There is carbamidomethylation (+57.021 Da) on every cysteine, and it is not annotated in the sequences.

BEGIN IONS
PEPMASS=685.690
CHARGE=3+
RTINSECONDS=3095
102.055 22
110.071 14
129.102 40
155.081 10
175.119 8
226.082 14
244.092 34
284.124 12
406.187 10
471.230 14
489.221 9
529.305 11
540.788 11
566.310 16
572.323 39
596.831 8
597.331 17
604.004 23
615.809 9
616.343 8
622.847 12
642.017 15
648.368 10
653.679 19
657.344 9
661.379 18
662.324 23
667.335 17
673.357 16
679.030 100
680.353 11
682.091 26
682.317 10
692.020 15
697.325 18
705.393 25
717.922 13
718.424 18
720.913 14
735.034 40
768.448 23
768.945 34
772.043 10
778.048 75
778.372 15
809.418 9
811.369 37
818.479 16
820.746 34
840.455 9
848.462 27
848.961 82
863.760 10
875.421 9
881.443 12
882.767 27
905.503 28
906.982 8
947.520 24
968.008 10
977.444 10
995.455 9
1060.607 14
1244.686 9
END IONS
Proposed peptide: ARENPENPSIELGPEFKK
P(correct): 90%
Modified residues: none; Theoretical neutral mass: 2054.0433 Da; Matched intensity: 22%; Observed mass: 2054.048 Da; Order taken from the database: A1-N4, P5-E6, P8-S9, P14-K18
Ion assignments: y1-H2O 129.10; b7 811.37; y6 705.39; y8 947.52; immonium E 102.06; b6 697.33; y7 818.48; y9 1060.61; b4 471.23; y11(2+) 622.85; y5 648.37; b7(2+) 406.19; b9-H2O 977.44; b9 995.46; b9-H2O(2+) 489.22; y11 1244.69

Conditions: Experimental condition: material: tempeh; extract: SDS lysate, S-Trap tryptic peptides. Digestion enzyme: trypsin. Data were collected with HCD fragmentation on Orbitrap Exploris 480.